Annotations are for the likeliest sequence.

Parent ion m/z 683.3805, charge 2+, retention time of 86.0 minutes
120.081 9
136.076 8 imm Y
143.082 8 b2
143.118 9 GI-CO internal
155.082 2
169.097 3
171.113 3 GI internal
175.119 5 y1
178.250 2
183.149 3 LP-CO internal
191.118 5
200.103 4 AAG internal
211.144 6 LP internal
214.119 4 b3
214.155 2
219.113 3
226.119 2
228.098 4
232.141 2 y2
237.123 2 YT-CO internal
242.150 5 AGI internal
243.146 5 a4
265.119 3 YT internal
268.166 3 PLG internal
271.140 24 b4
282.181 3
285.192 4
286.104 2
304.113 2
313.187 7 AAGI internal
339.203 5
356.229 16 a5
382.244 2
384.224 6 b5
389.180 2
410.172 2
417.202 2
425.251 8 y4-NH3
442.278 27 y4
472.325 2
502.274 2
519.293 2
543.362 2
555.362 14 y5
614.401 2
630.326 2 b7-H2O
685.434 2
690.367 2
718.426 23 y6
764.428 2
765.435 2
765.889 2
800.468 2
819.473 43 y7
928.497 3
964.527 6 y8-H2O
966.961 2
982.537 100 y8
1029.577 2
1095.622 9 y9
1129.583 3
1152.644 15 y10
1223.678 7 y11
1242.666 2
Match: AAAGIYTYLPLGR - 0.99
Calculated monoisotopic mass: 1364.7452 Da | Precursor error: +0.9 ppm | Matched intensity: 80% | Bonds covered: 10 of 12 | Measured neutral mass: 1364.746 Da | Residues the ladder does not order: P10-L11
Apparently also in the isolation window: FAEYGVHLEEADAAAILAR (3+, m/z 682.68): b2 (219.113); y4 (472.325); y5 (543.362); y6 (614.401); y7 (685.434); y8 (800.468); y11 (1129.583); y12 (1242.666)

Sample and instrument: Taxonomy: Moorella thermoacetica ATCC 39073. Proteomics of the Moorella thermoacetica-CdS photosynthetic biohybrid system, aiming to clarify electron transport, CO2 fixation and energy production. Experimental condition: strain: ATCC 39073. Peptides were generated by digestion with trypsin. Run on Orbitrap Fusion Lumos, fragmented with HCD.